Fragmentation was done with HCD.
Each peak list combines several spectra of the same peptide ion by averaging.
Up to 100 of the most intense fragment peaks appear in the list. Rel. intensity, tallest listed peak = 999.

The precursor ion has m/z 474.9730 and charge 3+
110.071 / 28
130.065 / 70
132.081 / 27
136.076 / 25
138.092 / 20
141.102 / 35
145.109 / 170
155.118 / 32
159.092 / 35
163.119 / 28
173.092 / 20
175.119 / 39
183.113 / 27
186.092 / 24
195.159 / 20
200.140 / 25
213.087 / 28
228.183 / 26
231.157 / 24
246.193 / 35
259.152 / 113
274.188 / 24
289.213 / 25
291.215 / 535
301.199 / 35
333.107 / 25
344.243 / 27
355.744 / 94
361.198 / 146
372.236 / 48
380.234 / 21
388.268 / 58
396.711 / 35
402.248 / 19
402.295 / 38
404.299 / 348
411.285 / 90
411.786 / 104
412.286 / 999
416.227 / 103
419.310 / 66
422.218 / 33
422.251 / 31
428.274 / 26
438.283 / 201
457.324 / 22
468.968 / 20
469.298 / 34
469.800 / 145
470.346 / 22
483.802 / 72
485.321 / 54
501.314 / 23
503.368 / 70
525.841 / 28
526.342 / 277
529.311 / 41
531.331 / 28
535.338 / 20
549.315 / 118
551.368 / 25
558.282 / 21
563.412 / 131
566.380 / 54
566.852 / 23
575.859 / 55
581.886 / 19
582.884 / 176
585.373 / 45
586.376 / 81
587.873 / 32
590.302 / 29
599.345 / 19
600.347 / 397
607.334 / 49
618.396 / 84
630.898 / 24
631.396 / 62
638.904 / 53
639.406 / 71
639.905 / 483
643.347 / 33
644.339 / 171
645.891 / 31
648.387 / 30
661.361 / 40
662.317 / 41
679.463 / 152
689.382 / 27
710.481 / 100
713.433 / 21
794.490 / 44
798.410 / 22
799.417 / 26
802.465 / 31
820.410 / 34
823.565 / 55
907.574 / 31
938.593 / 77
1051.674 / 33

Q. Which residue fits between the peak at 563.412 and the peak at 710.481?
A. The residue matching the gap of 147.069 is phenylalanine (F), residue mass 147.068.

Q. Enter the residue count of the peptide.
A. It has 8 residues.

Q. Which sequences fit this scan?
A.
1. (itraq4)-NIIDLFK(itraq4)K(itraq4): 99%

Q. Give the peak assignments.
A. 291.215 -> y1, 563.412 -> y2, 710.481 -> y3, 355.744 -> y3²⁺, 823.565 -> y4, 412.286 -> y4²⁺, 938.593 -> y5, 469.800 -> y5²⁺, 1051.674 -> y6, 526.342 -> y6²⁺, 582.884 -> y7²⁺, 259.152 -> b1, 372.236 -> b2, 485.321 -> b3, 600.347 -> b4, 713.433 -> b5, 566.852 -> b7²⁺, 274.188 -> y1-NH3, 231.157 -> a1, 344.243 -> a2, 457.324 -> a3, 468.968 -> precursor-H2O³⁺, 469.298 -> precursor-NH3³⁺, 648.387 -> DLFK(itraq4) internal, 145.109 -> tag ion

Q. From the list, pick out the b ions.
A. b1, b2, b3, b4, b5 and b7.

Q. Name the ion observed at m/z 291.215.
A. m/z 291.215 is identified as y1, representing the last residue (K), charge 1+.

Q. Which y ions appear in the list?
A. y1, y2, y3, y4, y5, y6 and y7.